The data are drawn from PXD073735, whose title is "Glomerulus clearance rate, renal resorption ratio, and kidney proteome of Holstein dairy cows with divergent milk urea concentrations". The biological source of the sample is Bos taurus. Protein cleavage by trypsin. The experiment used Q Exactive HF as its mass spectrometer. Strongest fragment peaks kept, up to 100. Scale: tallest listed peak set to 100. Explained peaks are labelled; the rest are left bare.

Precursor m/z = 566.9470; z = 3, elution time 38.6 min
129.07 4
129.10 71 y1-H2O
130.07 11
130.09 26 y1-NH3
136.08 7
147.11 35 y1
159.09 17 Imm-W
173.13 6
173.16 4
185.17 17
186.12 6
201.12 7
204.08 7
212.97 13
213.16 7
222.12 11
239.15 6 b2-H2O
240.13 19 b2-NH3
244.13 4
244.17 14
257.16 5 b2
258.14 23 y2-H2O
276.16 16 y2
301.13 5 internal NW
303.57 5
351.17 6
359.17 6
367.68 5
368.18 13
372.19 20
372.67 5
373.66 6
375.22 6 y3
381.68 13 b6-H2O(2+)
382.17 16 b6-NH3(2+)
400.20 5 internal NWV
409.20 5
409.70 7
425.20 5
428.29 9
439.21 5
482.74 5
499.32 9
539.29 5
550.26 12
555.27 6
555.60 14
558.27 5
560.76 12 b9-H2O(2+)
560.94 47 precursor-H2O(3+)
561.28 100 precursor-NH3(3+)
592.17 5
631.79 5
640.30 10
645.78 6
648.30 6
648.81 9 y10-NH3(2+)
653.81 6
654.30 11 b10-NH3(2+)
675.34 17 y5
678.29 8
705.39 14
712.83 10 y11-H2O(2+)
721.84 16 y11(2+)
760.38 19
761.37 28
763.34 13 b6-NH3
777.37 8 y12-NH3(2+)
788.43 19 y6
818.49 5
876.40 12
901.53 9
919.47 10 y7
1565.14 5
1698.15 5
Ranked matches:
#1 QKEQEHMINWVEK, secure
Theoretical neutral mass: 1697.8195 Da | Precursor error: -0.2 ppm | Explained intensity: 56% | Backbone bonds with an ion: 7 of 12 | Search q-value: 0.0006 | Protein: ATP synthase peripheral stalk subunit b, mitochondrial (ATP5PB, P13619) | Protein positions: 209-221 | Protein's organism: Bos taurus | Precursor neutral mass: 1697.819 Da | Order taken from the database: Q1-K2, E3-H6, N9-W10